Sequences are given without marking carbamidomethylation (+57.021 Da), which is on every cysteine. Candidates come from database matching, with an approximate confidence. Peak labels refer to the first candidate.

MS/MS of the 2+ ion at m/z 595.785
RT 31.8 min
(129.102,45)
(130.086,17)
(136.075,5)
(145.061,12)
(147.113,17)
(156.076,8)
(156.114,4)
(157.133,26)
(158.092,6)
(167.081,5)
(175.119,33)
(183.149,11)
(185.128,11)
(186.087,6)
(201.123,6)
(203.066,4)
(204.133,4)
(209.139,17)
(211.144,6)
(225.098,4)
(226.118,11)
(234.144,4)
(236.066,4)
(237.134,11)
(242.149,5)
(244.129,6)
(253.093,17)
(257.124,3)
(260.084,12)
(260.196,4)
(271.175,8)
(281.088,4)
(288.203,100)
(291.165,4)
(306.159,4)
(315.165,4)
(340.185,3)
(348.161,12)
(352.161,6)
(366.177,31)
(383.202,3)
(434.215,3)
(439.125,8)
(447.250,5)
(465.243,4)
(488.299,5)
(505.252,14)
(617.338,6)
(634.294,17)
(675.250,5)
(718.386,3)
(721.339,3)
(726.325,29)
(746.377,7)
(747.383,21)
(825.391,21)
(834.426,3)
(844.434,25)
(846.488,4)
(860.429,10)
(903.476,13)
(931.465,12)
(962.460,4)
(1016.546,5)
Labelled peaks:
ion	m/z
y1	175.119
y2	288.203
y5	726.325
y6	825.391
b3	366.177
b4	465.243
y1-NH3	158.092
y2-NH3	271.175
a2	201.123
DHV internal	352.161
CYD internal	439.125
Imm-Y	136.075
Peptide: LDHVCYDIR, 0.99
Calculated mass: 1189.5550 Da | Explained intensity: 35% | Organism: Proteus mirabilis | Precursor neutral mass: 1189.555 Da | Stretches of unproven order: L1-H3, C5-D7
Looks chimeric with: SGDSPLEAQMR [z=2] - b2 145.061, y2 306.159, y3 434.215, y4 505.252, y5 634.294, y6 747.383, y7 844.434, y8 931.465

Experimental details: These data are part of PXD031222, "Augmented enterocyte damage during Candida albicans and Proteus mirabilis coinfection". Species in the dataset: Candida albicans and Proteus mirabilis HI4320. Recorded for this sample: strain: HI4320; medium: KBM cell culture medium; treatment: none (unconditioned medium); time: 5 h. Enzymatic digestion was performed using trypsin. The instrument was Q Exactive HF.